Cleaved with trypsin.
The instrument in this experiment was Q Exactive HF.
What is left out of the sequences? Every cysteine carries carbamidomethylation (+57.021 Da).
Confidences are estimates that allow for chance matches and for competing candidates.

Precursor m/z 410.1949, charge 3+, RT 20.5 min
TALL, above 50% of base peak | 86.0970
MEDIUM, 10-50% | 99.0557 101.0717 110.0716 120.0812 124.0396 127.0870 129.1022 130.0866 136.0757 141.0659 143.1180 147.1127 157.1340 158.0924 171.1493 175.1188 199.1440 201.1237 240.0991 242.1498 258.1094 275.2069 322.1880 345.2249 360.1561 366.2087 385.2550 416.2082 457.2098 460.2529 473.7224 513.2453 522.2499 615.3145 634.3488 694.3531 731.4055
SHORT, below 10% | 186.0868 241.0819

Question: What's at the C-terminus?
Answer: Arginine, R.

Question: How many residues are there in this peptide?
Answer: Number of residues: 11.

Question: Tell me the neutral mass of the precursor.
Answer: M = (m/z − 1.00728) × 3 = 1227.563 Da.

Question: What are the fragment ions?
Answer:
y1: 175.1188
y3: 345.2249
y4: 460.2529
y6: 694.3531
y7^2: 416.2082
y8^2: 473.7224
y9^2: 522.2499
b2: 186.0868
y9-18^2: 513.2453
a2: 158.0924
H immonium: 110.0716
F immonium: 120.0812

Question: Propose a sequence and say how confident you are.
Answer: NAPDHSFDAVR (confident)

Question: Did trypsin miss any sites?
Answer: None present.

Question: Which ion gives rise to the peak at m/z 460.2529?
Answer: The signal at m/z 460.2529 is annotated y4: the last 4 residues (DAVR), charge 1+.

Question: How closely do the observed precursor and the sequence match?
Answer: We calculate m/z 410.1950, so the error is -0.3 ppm.

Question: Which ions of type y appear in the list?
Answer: y1, y3, y4, y6, y7, y8 and y9.